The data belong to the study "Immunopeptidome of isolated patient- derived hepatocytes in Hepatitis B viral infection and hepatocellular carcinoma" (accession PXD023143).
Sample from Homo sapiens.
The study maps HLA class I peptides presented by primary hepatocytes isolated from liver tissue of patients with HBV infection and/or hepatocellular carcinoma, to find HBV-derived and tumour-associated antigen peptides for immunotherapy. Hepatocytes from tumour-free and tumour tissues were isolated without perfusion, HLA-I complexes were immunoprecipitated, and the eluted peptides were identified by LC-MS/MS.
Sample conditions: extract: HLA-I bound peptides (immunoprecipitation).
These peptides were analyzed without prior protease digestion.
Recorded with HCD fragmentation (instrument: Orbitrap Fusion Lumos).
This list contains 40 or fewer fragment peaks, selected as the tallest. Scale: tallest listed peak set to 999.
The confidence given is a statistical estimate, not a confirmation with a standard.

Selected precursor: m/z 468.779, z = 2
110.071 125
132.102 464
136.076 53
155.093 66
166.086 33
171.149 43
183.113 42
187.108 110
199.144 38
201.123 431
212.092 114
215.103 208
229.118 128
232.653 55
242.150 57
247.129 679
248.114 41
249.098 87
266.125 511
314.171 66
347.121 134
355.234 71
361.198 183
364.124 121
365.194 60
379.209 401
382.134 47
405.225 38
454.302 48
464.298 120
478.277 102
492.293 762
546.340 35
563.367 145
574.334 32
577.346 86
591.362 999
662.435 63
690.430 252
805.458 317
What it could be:
* HQLIVVDI (prob. 99%)
Theoretical neutral mass: 935.5440 Da
Backbone bonds with an ion: 6 of 7
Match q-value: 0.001
From protein: Eukaryotic elongation factor 2 kinase (EEF2K, O00418)
Species: Homo sapiens
Observed mass: 935.543 Da
Order taken from the database: H1-Q2
Assigned peaks: 132.102 = y1, 247.129 = y2, 266.125 = b2, 379.209 = b3, 492.293 = b4, 591.362 = b5, 690.430 = b6, 805.458 = b7, 229.118 = y2-H2O, 248.114 = b2-H2O, 249.098 = b2-NH3, 361.198 = b3-H2O, 574.334 = b5-NH3, 464.298 = a4, 563.367 = a5, 662.435 = a6, 171.149 = internal VV-CO, 187.108 = internal VD-CO, 199.144 = internal VV, 215.103 = internal VD, 242.150 = internal QL, 314.171 = internal VVD, 355.234 = internal QLI, 454.302 = internal QLIV, 110.071 = Imm-H